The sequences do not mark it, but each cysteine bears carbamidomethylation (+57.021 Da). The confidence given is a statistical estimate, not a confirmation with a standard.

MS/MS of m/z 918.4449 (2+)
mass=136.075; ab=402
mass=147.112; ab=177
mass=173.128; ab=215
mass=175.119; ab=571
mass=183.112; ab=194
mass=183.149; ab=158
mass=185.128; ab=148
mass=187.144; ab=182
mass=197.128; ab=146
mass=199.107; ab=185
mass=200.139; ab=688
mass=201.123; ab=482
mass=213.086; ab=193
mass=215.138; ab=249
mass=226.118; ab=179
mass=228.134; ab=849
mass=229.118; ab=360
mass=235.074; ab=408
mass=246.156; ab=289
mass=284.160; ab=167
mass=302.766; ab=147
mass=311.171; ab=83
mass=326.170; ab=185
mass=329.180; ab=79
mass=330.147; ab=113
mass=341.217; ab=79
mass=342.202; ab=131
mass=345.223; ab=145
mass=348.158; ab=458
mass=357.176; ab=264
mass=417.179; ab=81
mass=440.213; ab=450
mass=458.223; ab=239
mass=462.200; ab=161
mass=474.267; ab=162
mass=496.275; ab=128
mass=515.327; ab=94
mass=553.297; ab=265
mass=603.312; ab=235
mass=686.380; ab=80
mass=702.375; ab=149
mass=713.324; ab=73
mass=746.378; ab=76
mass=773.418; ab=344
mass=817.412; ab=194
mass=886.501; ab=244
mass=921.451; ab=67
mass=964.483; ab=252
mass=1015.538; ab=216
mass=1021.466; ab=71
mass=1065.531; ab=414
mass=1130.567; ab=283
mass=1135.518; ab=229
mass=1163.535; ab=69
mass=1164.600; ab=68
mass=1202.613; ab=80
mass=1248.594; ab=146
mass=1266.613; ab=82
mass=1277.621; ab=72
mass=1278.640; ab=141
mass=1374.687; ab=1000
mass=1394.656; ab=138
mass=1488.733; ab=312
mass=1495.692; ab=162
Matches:
- M(+15.99)SINPFDEIAVEEAVR | high
Monoisotopic mass: 1834.8771 Da; Precursor mass error: -1.0 ppm; Matched intensity: 34%; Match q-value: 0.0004; Observed mass: 1834.875 Da
Fragment matches:
1374.687 → y12
175.119 → y1
348.158 → b3
235.074 → b2
773.418 → y7
1488.733 → y13
1130.567 → y10
886.501 → y8
603.312 → y5
1015.538 → y9
284.160 → b3-CH4SO
474.267 → y4
462.200 → b4
702.375 → y6
345.223 → y3
330.147 → b3-H2O
1277.621 → y11

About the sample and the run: Digestion: trypsin. The instrument in this experiment was Q Exactive.